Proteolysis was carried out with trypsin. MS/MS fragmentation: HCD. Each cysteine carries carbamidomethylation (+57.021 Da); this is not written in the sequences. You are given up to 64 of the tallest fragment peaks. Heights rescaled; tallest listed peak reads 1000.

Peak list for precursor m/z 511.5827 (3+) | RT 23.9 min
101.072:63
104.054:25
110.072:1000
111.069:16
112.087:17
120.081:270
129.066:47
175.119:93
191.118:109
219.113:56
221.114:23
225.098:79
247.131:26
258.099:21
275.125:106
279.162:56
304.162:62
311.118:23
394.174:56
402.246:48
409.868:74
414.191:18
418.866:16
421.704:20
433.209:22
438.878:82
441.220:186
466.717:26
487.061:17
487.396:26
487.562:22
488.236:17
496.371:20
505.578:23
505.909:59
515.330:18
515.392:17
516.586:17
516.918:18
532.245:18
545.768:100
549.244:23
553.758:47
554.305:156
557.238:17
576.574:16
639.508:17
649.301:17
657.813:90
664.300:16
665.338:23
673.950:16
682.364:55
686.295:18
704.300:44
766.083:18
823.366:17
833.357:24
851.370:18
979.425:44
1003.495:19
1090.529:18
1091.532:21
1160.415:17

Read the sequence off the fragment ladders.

The precursor at m/z 511.5827 with charge 3+ has a neutral mass of 1531.726 Da.

In the y series, reading runs from the C-terminus and begins at water plus a proton (19.018):
y1 175.119: +156.101 = R
y2 304.162: +129.043 = E
y3 441.220: +137.058 = H
y4 554.305: +113.085 = L/I
y5 682.364: +128.059 = Q
y 1003.495: +321.131 = a gap of unknown composition
y 1090.529: +87.034 = S
Gap from the last y ion to MH+: 442.20 = a gap of unknown composition

b-ion ladder, read starting at the N-terminus, from a single proton (1.007):
b2 219.113: +218.106 = a gap consistent with A + F
b 704.300: +485.187 = a gap of unknown composition
b 851.370: +147.070 = F
b 979.425: +128.055 = Q

Joining the ladders at b 219.113 and y 1090.529: 224.10 = a gap consistent with H + S
Joining the ladders at b 704.300 and y 1003.495: 174.05 = tentatively S + S

These steps get as far as <218.106><224.10>S<174.05>FQLHER, leaving the gaps open. L is written for L/I.

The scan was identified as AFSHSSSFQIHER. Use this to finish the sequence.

The gap of 218.106 is AF, calculated 218.106.
The gap of 224.10 is SH, calculated 224.091.
The gap of 174.05 is SS, calculated 174.064.
Total: 1531.717 Da calculated, 1531.726 Da from the precursor.

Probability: 99%
Explained peaks:
  110.072 imm. H
  120.081 imm. F
  441.220 y3
  554.305 y4
  191.118 a2
  545.768 y9++
  175.119 y1
  657.813 y11++
  438.878 y11+++
  225.098 SH internal
  409.868 y10+++
  101.072 imm. Q
  304.162 y2
  505.909 prec-NH3+++
  219.113 b2
  682.364 y5
  704.300 b7
  979.425 b9
  833.357 b8-H2O
  221.114 y3++
  505.578 prec-H2O+++
  665.338 y5-NH3
  1091.532 y9 M+1
  1003.495 y8
  851.370 b8
  686.295 b7-H2O
  1090.529 y9
  112.087 imm. R-NH3
  649.301 y11-NH3++